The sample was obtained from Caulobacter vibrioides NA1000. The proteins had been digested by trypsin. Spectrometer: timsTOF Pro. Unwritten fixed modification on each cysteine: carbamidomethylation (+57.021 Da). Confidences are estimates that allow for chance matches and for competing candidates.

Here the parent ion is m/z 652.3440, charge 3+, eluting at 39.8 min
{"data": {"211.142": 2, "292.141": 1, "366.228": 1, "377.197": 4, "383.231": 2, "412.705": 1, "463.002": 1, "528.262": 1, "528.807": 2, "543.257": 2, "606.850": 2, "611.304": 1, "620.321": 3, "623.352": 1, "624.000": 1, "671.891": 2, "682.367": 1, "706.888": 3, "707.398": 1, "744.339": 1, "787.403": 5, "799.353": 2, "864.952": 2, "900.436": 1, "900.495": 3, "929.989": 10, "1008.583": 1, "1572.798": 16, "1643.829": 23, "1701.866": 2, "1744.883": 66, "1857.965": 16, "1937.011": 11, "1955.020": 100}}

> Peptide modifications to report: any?
Modifications to report: none.

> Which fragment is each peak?
377.197: y_3 +AMR, 900.495: y_8, 528.807: y_9²⁺ +R, 606.850: y_11²⁺ +GV, 706.888: y_13²⁺ +AE, 1572.798: y_14 +C, 1643.829: y_15 +A, 1744.883: y_16 +T, 1857.965: y_17 +I, 211.142: b_2 +PI, 383.231: b_4 +TA, 543.257: b_5 +C, 528.262: b_10²⁺, 1955.020: precursor

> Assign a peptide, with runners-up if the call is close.
PITACAEGVRPAILEAMR
Assignment confidence: 0.99
Runners-up: none in contention

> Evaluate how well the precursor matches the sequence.
The error is -1.4 ppm relative to the theoretical m/z of 652.3449.

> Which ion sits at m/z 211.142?
The ion at m/z 211.142 is b_2, corresponding to the first 2 residues (PI), charge 1+.

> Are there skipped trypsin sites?
No site was missed.

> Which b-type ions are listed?
b2, b4, b5 and b10.